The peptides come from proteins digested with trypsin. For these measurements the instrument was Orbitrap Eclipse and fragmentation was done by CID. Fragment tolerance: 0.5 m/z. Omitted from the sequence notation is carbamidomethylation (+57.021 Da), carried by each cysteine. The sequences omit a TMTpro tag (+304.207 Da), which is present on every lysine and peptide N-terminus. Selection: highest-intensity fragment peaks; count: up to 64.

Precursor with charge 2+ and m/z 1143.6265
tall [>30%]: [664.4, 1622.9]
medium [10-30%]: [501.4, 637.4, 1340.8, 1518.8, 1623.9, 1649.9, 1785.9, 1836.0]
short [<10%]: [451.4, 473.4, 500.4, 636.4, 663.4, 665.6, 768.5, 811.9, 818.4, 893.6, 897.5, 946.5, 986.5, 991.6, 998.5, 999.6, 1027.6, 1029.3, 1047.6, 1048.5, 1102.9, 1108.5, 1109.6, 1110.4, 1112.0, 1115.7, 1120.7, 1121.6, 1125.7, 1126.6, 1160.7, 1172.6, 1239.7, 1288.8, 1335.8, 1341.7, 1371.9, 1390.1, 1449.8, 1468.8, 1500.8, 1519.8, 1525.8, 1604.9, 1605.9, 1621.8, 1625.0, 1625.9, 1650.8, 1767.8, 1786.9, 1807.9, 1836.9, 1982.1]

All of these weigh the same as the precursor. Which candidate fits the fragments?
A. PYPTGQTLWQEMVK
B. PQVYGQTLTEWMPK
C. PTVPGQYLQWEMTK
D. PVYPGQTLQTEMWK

The answer is D.

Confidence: very high
Fragment annotation:
y1: 451.4
a2: 473.4
b2: 501.4
a3: 636.4
y2: 637.4
b3: 664.4
b3 isotope: 665.6
y3: 768.5
y11++: 811.9
b5: 818.4
y12++: 893.6
y4: 897.5
b6: 946.5
y5: 998.5
y5 isotope: 999.6
b7: 1047.6
b7 isotope: 1048.5
y6-H2O: 1108.5
y6: 1126.6
b8: 1160.7
y7: 1239.7
b9: 1288.8
y8: 1340.8
y8 isotope: 1341.7
y9: 1468.8
b11: 1518.8
b11 isotope: 1519.8
y10: 1525.8
y11-H2O: 1604.9
a12: 1621.8
y11: 1622.9
y11 isotope: 1623.9
b12: 1649.9
b12 isotope: 1650.8
y12: 1785.9
y12 isotope: 1786.9
a13: 1807.9
b13: 1836.0
b13 isotope: 1836.9